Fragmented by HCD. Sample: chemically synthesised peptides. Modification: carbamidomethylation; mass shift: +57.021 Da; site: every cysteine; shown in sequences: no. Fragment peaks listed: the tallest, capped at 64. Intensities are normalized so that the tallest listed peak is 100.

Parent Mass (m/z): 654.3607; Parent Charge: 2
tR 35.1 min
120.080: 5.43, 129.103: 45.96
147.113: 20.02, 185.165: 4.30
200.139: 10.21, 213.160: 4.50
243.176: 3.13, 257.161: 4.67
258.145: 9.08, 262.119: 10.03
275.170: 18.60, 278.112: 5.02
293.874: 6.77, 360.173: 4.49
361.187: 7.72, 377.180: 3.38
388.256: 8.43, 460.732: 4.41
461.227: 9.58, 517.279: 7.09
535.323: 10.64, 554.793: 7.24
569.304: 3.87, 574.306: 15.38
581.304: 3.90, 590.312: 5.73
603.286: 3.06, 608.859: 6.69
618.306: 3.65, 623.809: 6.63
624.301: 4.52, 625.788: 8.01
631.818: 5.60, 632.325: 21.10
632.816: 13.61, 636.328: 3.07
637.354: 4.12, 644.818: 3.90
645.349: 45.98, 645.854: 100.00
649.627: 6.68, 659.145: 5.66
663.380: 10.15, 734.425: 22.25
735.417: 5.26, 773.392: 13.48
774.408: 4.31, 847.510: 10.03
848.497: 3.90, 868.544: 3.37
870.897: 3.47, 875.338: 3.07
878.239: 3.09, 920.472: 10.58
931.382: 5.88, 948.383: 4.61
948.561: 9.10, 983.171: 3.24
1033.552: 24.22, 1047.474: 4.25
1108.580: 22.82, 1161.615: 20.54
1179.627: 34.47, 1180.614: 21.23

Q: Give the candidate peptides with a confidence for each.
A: KACTLAQFLQK 99%

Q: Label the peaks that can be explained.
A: 147.113 y1, 275.170 y2, 388.256 y3, 535.323 y4, 663.380 y5, 734.425 y6, 847.510 y7, 948.561 y8, 1108.580 y9, 554.793 y9^2+, 1179.627 y10, 590.312 y10^2+, 200.139 b2, 360.173 b3, 461.227 b4, 574.306 b5, 645.349 b6, 773.392 b7, 920.472 b8, 460.732 b8^2+, 1033.552 b9, 517.279 b9^2+, 1161.615 b10, 581.304 b10^2+, 129.103 y1-H2O, 257.161 y2-H2O, 258.145 y2-NH3, 645.854 parent-NH3^2+, 120.080 imm(F)

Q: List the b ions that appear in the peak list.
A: b2, b3, b4, b5, b6, b7, b8, b9 and b10.

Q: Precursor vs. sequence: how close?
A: The error is +0.1 ppm, given a calculated m/z of 654.3606.

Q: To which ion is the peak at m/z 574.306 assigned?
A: It is b5 at m/z 574.306: the first 5 residues (KACTL), charge 1+.